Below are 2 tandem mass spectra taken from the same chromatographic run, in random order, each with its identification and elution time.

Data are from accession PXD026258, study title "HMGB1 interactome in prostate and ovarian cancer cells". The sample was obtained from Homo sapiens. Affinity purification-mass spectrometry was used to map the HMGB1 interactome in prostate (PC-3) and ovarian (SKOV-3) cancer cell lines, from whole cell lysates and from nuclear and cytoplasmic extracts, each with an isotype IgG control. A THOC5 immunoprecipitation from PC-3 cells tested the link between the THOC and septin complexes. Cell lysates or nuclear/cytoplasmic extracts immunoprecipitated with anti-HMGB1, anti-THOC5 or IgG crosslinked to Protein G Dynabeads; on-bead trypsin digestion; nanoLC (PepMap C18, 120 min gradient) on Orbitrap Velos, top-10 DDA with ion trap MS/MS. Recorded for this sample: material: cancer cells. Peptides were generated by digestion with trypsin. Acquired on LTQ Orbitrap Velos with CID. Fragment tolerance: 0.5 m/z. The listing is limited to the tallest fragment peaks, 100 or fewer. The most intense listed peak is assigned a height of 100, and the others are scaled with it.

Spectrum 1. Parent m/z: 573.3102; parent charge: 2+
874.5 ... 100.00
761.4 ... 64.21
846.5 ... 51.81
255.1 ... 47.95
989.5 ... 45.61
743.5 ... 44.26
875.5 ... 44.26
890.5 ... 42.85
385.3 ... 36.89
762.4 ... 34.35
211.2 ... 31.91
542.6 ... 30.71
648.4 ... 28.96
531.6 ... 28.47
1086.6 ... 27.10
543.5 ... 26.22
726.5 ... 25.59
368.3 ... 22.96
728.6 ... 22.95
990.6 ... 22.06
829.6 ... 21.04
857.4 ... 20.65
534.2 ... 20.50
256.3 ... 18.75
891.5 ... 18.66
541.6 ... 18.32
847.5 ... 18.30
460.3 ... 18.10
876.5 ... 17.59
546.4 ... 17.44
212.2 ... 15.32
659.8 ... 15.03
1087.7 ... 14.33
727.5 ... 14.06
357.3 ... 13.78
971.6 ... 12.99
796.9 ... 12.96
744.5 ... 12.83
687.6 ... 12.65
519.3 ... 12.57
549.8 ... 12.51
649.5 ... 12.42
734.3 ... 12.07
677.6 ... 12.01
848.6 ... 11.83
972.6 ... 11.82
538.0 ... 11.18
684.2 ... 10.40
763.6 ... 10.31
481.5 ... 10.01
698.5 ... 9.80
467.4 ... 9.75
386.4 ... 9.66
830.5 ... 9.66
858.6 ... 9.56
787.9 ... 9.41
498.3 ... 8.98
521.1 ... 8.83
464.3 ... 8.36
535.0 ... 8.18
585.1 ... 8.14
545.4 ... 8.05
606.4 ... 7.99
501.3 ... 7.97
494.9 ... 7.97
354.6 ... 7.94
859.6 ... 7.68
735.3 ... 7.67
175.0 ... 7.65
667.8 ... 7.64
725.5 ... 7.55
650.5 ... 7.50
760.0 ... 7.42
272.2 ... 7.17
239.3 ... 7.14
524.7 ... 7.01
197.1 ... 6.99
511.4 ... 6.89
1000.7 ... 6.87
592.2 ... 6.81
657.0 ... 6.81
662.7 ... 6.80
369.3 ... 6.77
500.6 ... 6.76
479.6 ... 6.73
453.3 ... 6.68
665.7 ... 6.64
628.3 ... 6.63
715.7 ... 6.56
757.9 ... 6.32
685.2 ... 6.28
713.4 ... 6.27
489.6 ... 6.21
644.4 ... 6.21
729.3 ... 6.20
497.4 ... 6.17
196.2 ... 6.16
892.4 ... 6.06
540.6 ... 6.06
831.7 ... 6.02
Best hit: RVELSTGMPR, firm, 99%
Peak assignments:
175.0: y1
239.3: b2-NH3
256.3: b2
272.2: y2
357.3: a3
368.3: b3-NH3
369.3: b3-NH3 M+1
385.3: b3
386.4: b3 M+1
460.3: y4
498.3: b4
648.4: y6
649.5: y6 M+1
725.5: b7-H2O
726.5: b7-NH3
727.5: b7-NH3 M+1
743.5: b7
761.4: y7
762.4: y7 M+1
857.4: b8-NH3
874.5: b8
875.5: b8 M+1
890.5: y8
891.5: y8 M+1
971.6: b9
989.5: y9
990.6: y9 M+1
Recorded at 23.1 min

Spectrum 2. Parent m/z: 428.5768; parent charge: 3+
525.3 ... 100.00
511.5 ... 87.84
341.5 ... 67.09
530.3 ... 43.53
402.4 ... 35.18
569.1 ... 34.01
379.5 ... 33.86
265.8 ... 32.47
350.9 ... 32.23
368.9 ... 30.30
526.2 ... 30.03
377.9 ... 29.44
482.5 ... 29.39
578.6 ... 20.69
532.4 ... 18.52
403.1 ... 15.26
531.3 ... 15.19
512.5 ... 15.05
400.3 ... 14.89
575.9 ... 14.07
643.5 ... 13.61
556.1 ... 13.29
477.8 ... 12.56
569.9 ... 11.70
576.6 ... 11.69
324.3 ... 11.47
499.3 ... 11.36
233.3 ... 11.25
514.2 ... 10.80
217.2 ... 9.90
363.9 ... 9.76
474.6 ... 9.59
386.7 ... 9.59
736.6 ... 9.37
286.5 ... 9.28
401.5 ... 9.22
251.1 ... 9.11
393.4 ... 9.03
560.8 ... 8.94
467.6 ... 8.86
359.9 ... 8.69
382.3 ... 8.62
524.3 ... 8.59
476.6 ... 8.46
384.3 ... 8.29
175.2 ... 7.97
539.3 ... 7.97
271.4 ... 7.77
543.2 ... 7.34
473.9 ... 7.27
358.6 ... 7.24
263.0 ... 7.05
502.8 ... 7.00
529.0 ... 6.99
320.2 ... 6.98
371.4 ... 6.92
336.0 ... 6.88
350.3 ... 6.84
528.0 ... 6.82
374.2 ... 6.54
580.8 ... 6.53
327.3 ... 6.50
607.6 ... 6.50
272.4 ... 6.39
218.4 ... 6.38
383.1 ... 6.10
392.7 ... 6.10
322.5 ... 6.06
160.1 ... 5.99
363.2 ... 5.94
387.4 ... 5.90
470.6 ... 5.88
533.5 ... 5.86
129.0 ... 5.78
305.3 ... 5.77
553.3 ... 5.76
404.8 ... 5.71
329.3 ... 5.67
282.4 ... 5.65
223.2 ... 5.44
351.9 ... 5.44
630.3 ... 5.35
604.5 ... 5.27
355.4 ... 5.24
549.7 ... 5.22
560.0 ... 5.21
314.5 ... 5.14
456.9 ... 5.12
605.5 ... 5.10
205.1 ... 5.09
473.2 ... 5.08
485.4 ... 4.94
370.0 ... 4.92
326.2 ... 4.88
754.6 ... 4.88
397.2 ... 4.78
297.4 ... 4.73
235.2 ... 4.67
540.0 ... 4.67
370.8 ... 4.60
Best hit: FDHIKLPQASK, firm, 99%
Peak assignments:
217.2: y2-NH3 or y4 2+
265.8: y5 2+
305.3: y3
341.5: y9 3+
368.9: b6-H2O 2+
382.3: b3-H2O
386.7: y7 2+
400.3: b3
511.5: y9 2+
530.3: y5
531.3: y5 M+1
569.1: y10 2+
643.5: y6
Recorded at 47.1 min